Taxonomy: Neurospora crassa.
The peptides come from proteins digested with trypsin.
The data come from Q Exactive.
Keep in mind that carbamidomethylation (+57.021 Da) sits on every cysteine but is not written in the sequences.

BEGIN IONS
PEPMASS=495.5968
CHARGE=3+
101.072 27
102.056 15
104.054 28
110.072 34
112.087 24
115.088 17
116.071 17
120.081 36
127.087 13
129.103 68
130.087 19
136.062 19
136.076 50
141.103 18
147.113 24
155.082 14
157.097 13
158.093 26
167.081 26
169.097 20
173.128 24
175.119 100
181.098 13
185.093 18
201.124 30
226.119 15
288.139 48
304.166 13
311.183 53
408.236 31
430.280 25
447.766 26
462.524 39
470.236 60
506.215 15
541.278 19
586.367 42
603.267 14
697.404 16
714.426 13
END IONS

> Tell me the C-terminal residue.
Arginine, i.e. R.

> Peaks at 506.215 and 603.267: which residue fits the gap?
Measured gap 97.052 versus residue mass 97.053: a match to proline (P).

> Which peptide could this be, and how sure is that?
RAT(ph)PPPAQGVAALR, probability 0.99

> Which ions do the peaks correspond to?
175.119 (y1+), 430.280 (y4+), 586.367 (y6+), 714.426 (y7+), 506.215 (b4+), 603.267 (b5+), 158.093 (y1-NH3+), 697.404 (y7-NH3+), 311.183 (b3-H3PO4+), 408.236 (b4-H3PO4+), 101.072 (imm. Q), 112.087 (imm. R-NH3)

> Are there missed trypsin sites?
Yes, 1; the enzyme did not cut after R1.